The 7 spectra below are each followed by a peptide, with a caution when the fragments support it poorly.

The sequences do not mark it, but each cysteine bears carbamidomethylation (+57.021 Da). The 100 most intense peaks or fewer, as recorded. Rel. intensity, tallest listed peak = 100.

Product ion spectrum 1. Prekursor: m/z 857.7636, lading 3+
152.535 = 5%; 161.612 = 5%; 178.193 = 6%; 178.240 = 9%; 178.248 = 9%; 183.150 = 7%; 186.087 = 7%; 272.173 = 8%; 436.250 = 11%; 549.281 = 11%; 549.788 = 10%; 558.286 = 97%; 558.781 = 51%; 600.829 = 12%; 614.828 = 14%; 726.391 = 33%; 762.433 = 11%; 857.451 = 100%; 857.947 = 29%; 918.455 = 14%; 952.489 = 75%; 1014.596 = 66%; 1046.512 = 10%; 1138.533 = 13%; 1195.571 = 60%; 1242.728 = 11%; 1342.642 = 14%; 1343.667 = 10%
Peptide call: QLDRPGAVDYLAGYRGSGSKSMSR [toss-up]
Interpreted peaks: y13+ 1343.667 | b9+ 952.489 | b10++ 558.286 | b11++ 614.828 | b10-H2O++ 549.281

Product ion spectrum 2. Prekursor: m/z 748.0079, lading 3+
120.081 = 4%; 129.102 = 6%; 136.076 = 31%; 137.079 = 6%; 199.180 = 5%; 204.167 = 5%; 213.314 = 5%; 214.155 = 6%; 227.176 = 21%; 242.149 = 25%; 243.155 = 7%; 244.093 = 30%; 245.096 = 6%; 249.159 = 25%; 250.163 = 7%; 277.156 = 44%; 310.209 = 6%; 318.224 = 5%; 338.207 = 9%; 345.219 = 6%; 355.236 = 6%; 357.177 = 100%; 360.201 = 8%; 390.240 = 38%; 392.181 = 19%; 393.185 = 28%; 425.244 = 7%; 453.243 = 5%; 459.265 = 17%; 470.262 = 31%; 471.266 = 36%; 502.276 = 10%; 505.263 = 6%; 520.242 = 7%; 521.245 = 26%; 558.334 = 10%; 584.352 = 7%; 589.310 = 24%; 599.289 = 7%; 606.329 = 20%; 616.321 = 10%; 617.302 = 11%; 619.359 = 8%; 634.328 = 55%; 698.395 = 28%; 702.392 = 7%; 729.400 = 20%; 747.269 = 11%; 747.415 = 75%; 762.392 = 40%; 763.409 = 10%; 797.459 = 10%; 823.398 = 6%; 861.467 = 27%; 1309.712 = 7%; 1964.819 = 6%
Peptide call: GSEENAEYWDTVVGM[Oxidation]VVQGR [very likely]
Formula: C95H144N26O35S; Order taken from the database: G1-V12, G14-M15, Q18-R20
Interpreted peaks: y3+ 360.201 | y4+ 459.265 | y5+ 558.334 | y7+ 762.392 | y8+ 861.467 | y7-CH4SO+ 698.395 | y8-CH4SO+ 797.459 | immonium Y 136.076 | immonium Y iso1 137.079

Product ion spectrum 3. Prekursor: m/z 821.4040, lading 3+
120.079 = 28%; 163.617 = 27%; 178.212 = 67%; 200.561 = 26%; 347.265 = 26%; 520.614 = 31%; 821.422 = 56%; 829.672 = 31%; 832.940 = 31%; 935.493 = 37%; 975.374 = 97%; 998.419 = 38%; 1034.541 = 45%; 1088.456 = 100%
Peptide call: AHFNMDDSGLLNLVNVEFVAEK [toss-up]
Interpreted peaks: y8+ 935.493 | y9+ 1034.541 | b9+ 975.374 | b10+ 1088.456 | immonium F 120.079

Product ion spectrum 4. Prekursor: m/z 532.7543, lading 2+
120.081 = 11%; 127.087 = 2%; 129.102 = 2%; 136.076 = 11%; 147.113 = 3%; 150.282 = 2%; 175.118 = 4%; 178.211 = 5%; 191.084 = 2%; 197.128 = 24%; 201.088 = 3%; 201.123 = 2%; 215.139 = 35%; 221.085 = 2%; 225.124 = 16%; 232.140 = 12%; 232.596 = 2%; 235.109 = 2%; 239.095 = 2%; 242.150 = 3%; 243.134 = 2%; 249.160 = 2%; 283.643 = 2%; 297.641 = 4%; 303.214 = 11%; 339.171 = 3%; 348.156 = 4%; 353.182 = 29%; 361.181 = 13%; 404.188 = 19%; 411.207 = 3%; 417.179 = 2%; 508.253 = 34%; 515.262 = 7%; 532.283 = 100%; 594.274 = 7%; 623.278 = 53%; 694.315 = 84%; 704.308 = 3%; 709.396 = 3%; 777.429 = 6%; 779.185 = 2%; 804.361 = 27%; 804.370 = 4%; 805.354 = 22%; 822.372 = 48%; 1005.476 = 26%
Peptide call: ELQADFEGR [near certain]
Formula: C45H69N13O17; Order taken from the database: E1-L2
Interpreted peaks: y1+ 175.118 | y2+ 232.140 | y3+ 361.181 | y4+ 508.253 | y5+ 623.278 | y6+ 694.315 | y7+ 822.372 | b2+ 243.134 | y7-H2O+ 804.361 | y7-NH3+ 805.354 | b2-H2O+ 225.124 | b3-H2O+ 353.182 | a2+ 215.139 | int LQ 242.150 | immonium F 120.081

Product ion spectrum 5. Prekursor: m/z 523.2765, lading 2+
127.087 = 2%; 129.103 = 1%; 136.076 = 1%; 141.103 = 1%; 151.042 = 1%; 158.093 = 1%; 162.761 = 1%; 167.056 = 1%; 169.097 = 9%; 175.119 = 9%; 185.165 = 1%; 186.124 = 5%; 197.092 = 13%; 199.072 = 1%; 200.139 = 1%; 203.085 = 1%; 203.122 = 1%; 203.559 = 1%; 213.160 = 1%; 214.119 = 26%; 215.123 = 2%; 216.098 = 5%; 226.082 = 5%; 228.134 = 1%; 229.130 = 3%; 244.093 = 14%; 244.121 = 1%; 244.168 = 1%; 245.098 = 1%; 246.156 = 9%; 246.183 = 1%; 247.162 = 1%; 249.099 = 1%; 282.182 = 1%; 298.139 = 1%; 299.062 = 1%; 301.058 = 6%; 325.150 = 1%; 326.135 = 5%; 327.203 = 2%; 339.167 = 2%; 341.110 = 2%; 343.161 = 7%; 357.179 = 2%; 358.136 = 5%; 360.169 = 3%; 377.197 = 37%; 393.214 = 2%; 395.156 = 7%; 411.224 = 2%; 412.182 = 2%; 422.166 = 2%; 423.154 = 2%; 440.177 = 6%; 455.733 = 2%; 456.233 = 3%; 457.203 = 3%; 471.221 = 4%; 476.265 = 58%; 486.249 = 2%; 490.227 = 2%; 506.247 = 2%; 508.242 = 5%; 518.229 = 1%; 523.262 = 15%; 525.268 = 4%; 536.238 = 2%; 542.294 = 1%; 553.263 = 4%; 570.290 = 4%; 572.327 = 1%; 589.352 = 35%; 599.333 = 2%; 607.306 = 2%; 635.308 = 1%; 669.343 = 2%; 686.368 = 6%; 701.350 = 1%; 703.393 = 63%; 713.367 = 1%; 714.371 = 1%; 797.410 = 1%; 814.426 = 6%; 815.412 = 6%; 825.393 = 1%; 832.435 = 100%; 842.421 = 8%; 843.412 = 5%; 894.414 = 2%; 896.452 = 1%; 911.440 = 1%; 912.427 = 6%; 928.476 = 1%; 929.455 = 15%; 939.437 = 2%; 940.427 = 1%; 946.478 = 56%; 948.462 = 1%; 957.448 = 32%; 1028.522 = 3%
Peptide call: VNENLVMAR [near certain]
Formula: C43H76N14O14S; Order taken from the database: none
Interpreted peaks: y1+ 175.119 | y2+ 246.156 | y3+ 377.197 | y4+ 476.265 | y5+ 589.352 | y6+ 703.393 | y7+ 832.435 | y8+ 946.478 | b2+ 214.119 | b3+ 343.161 | b4+ 457.203 | b5+ 570.290 | y1-NH3+ 158.093 | y2-NH3+ 229.130 | y3-NH3+ 360.169 | y5-NH3+ 572.327 | y6-NH3+ 686.368 | y7-H2O+ 814.426 | y7-NH3+ 815.412 | y8-H2O+ 928.476 | y8-NH3+ 929.455 | b2-NH3+ 197.092 | b3-H2O+ 325.150 | b3-NH3+ 326.135 | b4-NH3+ 440.177 | b5-NH3+ 553.263 | a2+ 186.124 | a5+ 542.294 | int LV-CO 185.165 | int NL-CO 200.139 | int MA 203.085 | int LV 213.160 | int NE-CO 216.098 | int NE-H2O 226.082 | int NL 228.134 | int NE 244.093 | int NLV 327.203 | int ENL-H2O 339.167 | int ENL 357.179 | int NEN 358.136 | int NENL 471.221 | b2+ iso1 215.123 | int NE iso1 245.098 | y2+ iso1 247.162

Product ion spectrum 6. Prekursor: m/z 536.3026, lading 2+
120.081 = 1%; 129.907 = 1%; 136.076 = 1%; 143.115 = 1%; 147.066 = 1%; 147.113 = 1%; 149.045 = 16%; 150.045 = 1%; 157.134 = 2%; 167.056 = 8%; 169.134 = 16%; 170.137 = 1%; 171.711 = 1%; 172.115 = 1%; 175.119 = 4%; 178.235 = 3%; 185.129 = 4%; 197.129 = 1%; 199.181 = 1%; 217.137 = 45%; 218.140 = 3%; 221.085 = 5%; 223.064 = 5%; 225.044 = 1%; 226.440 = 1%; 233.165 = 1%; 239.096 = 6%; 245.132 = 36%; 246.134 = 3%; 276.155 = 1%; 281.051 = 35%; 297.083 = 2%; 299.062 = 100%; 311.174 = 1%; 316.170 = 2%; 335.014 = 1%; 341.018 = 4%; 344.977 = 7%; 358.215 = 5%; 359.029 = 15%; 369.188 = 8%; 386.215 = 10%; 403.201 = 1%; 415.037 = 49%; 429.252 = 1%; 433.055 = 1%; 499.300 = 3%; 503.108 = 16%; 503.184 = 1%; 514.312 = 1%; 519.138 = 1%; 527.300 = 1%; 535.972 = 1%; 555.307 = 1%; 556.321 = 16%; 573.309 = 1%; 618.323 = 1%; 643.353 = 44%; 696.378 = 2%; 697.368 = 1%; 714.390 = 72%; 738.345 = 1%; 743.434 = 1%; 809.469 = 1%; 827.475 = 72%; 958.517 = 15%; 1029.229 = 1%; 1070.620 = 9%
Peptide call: LMIASGLPNR [near certain]
Formula: C46H82N14O13S; Order taken from the database: P8-N9
Interpreted peaks: y1+ 175.119 | y3+ 386.215 | y4+ 499.300 | y5+ 556.321 | y6+ 643.353 | y7+ 714.390 | y8+ 827.475 | y9+ 958.517 | b2+ 245.132 | b3+ 358.215 | b4+ 429.252 | b6+ 573.309 | y3-NH3+ 369.188 | y7-H2O+ 696.378 | y7-NH3+ 697.368 | y8-H2O+ 809.469 | a2+ 217.137 | precursor-H2O++ 527.300 | int IA-CO 157.134 | int IA 185.129 | int MIA 316.170 | int MIAS 403.201 | a2+ iso1 218.140 | b2+ iso1 246.134

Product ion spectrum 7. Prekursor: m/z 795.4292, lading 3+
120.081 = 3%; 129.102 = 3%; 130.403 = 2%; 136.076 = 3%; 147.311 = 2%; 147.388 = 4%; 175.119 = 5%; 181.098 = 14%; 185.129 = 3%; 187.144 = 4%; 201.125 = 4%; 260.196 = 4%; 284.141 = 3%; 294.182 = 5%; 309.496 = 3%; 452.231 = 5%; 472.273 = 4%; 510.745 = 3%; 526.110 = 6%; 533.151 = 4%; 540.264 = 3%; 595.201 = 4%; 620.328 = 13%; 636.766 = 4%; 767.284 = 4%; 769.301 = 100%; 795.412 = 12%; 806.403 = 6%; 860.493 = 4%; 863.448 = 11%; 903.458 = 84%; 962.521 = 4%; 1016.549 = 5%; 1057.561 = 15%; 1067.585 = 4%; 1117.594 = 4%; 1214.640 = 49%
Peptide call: IASSIVAQTADIPTLPWSGSELK [very likely]
Formula: C107H174N26O35; Order taken from the database: I1-A2, S3-I5, V6-D11, S18-E21, L22-K23
Interpreted peaks: y2+ 260.196 | y6+ 620.328 | y7+ 806.403 | y8+ 903.458 | y8++ 452.231 | y9+ 1016.549 | y10+ 1117.594 | y11+ 1214.640 | b2+ 185.129 | b5+ 472.273 | b11+ 1057.561 | y1-H2O+ 129.102 | y16-NH3++ 863.448 | int SI 201.125 | int PW 284.141

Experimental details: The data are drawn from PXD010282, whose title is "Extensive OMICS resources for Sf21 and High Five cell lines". Species listed for the study: Spodoptera frugiperda and Trichoplusia ni. Digestion of the proteins employed trypsin. Note that fragments of known charge are reported as if singly charged.